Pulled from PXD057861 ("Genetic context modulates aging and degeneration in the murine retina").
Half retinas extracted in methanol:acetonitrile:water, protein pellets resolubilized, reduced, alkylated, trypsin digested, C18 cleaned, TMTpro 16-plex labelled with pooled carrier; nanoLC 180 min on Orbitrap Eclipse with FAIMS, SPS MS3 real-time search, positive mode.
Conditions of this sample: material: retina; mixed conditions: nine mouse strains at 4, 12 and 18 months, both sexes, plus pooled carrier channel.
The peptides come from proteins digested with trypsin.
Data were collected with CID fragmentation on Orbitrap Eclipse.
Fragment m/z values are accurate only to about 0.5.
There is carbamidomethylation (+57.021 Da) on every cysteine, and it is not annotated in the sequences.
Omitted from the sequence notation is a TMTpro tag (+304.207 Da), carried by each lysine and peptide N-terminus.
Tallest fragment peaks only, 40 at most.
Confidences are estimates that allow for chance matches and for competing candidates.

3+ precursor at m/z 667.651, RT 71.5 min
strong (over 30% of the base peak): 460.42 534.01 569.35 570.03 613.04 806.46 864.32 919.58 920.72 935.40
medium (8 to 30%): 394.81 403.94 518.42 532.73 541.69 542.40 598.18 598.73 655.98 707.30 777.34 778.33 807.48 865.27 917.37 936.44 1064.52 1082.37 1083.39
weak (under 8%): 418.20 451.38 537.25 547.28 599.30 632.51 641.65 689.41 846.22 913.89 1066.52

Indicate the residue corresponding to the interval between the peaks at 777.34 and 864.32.
The match is serine (S): gap 86.98, residue mass 87.03.

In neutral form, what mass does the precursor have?
1999.931 Da [(m/z − 1.00728) × 3].

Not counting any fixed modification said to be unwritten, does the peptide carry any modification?
None to report.

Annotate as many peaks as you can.
y3: 418.20
y4: 547.28
y6: 777.34
y7: 864.32
y8: 935.40
y9: 1082.37
y9 2+: 541.69
y10 2+: 598.73
b4: 707.30
b5: 806.46
b5 2+: 403.94
b6: 919.58
b6 2+: 460.42
b7: 1066.52
b7 2+: 534.01
b8 2+: 569.35
b9 2+: 613.04
b14 2+: 913.89
y8-H2O: 917.37
y9-H2O 2+: 532.73
y6 M+1: 778.33
b5 M+1: 807.48
y7 M+1: 865.27
y8 M+1: 936.44
y9 M+1: 1083.39

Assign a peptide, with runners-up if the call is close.
* EGDTVIFASDDEQDR, 99%

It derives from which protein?
Calcium-dependent secretion activator 1 (Cadps, Q80TJ1), residues 596 to 610 (not unique: other genes encoding it, 1).